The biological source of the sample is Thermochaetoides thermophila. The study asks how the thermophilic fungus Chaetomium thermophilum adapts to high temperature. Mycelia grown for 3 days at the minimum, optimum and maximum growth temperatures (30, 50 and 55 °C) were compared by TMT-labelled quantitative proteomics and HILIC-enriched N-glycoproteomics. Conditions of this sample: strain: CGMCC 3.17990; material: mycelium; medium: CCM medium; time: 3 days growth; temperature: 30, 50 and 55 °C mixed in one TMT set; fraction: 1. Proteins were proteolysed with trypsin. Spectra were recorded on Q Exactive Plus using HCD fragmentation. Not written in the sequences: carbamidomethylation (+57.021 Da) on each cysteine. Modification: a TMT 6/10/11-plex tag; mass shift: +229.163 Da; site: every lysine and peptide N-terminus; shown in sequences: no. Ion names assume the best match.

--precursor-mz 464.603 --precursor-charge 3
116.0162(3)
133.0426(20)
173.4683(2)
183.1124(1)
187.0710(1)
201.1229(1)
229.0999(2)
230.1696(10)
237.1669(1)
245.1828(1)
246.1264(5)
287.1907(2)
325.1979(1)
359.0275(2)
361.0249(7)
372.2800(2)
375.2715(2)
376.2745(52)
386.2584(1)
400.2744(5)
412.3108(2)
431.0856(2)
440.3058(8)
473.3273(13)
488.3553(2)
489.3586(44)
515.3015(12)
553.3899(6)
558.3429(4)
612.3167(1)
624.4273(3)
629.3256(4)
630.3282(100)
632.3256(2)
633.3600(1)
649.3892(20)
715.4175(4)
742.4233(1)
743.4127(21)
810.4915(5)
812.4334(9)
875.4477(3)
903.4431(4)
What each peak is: 133.0426 [C(cam) immonium] | 230.1696 [cleaved tag] | 245.1828 [y2^2] | 287.1907 [b1] | 325.1979 [y3^2] | 372.2800 [a2] | 376.2745 [y1] | 400.2744 [b2] | 489.3586 [y2] | 515.3015 [b3] | 612.3167 [b4-18] | 630.3282 [b4] | 649.3892 [y3] | 715.4175 [a5] | 743.4127 [b5] | 875.4477 [a6] | 903.4431 [b6]
Hits:
1) GIDDLCLK - confident, 99%
Modifications: only the fixed ones
Calculated mass: 1390.7896 Da
Matched intensity: 77%
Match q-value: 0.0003
Protein: T-complex protein 1 subunit alpha (CTHT_0036130, G0S7A2)
Protein positions: 299-306
Organism: Chaetomium thermophilum
Observed mass: 1390.787 Da
Stretches of unproven order: none